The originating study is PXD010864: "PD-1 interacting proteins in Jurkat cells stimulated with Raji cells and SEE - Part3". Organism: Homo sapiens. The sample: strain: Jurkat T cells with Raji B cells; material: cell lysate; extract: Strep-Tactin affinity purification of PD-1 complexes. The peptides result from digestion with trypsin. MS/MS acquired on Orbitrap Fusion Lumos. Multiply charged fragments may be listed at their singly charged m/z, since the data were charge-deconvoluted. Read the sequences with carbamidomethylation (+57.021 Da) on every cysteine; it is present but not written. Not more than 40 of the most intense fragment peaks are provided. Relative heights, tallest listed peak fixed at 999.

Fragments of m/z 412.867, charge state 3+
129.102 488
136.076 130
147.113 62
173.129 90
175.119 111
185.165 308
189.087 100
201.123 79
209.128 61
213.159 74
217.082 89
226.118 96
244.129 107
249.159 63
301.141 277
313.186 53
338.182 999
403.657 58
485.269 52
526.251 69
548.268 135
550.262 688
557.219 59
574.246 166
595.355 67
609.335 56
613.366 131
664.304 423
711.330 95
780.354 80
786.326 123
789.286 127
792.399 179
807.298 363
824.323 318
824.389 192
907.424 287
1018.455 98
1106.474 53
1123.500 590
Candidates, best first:
- ISEDKNPDYR [0.99]
Modified residues: none | Elemental formula: C52H81N15O20 | Monoisotopic mass: 1235.5782 Da | Share of listed intensity explained: 53% | Bonds covered: 8 of 9 | Organism: Homo sapiens | Measured neutral mass: 1235.579 Da
Labelled peaks: {"imm. Y": 136.076, "a2": 173.129, "y1": 175.119, "int(SE-CO)": 189.087, "b2": 201.123, "int(SE)": 217.082, "int(DK)": 244.129, "y2": 338.182, "y4": 550.262, "y5": 664.304, "y6": 792.399, "y7": 907.424, "y8-H2O": 1018.455, "y9-NH3": 1106.474, "y9": 1123.500}